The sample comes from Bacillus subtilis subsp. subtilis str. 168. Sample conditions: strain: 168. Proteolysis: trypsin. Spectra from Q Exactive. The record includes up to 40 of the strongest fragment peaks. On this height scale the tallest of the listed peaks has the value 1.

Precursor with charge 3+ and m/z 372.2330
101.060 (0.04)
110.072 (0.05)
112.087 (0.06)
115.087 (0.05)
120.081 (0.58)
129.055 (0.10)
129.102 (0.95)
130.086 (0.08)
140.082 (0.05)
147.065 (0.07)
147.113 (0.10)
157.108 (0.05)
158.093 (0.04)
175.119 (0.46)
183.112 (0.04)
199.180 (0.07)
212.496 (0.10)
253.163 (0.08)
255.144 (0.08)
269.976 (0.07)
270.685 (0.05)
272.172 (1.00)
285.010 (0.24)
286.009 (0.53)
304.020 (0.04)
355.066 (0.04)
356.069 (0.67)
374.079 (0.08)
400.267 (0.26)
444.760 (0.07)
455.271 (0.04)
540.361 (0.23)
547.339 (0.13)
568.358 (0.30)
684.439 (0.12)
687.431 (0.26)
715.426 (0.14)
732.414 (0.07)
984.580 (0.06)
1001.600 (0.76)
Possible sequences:
#1 ILRGGAFKPR - 99%
Modifications: none
Precursor error: +0.1 ppm
From protein: Protein AroA(G) (aroA, P39912)
Protein positions: 148-157
Precursor neutral mass: 1113.677 Da
Stretches of unproven order: G4-A6
Interpreted peaks: imm. R-NH3 (112.087), imm. F (120.081), y1-H2O (157.108), y1-NH3 (158.093), y1 (175.119), a2 (199.180), y2-NH3 (255.144), y2 (272.172), y3 (400.267), y8^2 (444.760), a6 (540.361), y4 (547.339), b6 (568.358), a7 (687.431), b7 (715.426), y7 (732.414), y9-NH3 (984.580), y9 (1001.600)